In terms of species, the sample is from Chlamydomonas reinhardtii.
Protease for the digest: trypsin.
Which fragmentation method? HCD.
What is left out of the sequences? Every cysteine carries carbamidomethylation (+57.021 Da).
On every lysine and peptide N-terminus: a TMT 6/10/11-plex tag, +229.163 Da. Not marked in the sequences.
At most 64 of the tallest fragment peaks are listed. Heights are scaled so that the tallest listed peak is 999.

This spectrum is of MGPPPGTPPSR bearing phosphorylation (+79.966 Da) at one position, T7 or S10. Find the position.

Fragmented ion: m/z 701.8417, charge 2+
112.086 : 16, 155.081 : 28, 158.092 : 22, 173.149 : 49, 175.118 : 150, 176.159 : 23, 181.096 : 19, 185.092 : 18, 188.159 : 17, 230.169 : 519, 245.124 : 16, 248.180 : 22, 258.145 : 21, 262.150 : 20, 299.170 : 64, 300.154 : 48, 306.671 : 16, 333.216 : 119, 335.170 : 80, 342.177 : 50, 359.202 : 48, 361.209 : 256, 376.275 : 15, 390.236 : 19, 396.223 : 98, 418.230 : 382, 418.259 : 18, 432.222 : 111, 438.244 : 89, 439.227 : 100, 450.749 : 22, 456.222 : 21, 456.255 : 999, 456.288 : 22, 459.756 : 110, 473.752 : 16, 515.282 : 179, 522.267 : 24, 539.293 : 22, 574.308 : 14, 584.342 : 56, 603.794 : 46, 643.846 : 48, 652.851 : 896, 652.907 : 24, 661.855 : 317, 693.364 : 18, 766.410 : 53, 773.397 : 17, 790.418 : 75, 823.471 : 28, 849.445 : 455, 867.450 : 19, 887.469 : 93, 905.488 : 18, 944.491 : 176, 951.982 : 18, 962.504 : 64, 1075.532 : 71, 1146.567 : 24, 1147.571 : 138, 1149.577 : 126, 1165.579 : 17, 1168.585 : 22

The modification resides on T7; written in full, MGPPPGT(+79.97)PPSR. Judged by y(2) at 262.150, y(3) at 359.202 and y(4) at 456.255, the fit is to T7 and not to S10.

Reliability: 0.99
Matched peaks: 175.118 (y(1)); 262.150 (y(2)); 359.202 (y(3)); 456.255 (y(4)); 361.209 (b(1)); 418.230 (b(2)); 515.282 (b(3)); 766.410 (b(6)); 158.092 (y(1)-NH3); 245.124 (y(2)-NH3); 342.177 (y(3)-NH3); 438.244 (y(4)-H2O); 439.227 (y(4)-NH3); 539.293 (y(5)-H3PO4); 693.364 (y(7)-H3PO4); 790.418 (y(8)-H3PO4); 887.469 (y(9)-H3PO4); 944.491 (y(10)-H3PO4); 849.445 (b(7)-H3PO4); 333.216 (a(1)); 390.236 (a(2)); 652.851 (parent-H3PO4++); 155.081 (int(GP)); 185.092 (int(PS)); 112.086 (R-NH3 immonium); 230.169 (intact tag)